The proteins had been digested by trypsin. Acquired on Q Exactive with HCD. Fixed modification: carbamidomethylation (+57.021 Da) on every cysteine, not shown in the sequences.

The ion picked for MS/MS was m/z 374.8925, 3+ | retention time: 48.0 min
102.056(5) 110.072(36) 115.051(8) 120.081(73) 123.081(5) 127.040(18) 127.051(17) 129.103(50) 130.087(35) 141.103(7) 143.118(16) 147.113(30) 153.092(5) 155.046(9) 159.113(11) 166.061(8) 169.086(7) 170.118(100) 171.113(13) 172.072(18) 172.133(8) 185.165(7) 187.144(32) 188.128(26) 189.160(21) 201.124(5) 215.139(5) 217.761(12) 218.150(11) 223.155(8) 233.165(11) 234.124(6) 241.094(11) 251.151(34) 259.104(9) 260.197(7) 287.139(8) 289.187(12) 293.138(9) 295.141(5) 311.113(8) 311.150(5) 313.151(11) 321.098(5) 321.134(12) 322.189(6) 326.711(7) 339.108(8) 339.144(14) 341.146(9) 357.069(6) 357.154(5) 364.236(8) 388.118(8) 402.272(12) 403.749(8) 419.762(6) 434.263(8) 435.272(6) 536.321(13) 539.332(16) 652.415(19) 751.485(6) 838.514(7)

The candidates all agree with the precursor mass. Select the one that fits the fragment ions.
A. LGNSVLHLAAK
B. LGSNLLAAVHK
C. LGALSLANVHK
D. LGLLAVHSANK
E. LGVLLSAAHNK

The peptide is LGNSVLHLAAK (A). In terms of matched b and y ions, the counts are 11 for A, 3 for B, 2 for C, 2 for D and 2 for E.

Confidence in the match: high, 99%
Annotation:
110.072: imm H
129.103: y1-H2O
130.087: y1-NH3
143.118: a2
147.113: y1
171.113: b2
201.124: y2-NH3
218.150: y2
241.094: int GNS-H2O
259.104: int GNS
289.187: y3
322.189: int HLA
326.711: y6^2
364.236: int LHL
402.272: y4
419.762: y8^2
435.272: int LHLA
539.332: y5
652.415: y6
751.485: y7
838.514: y8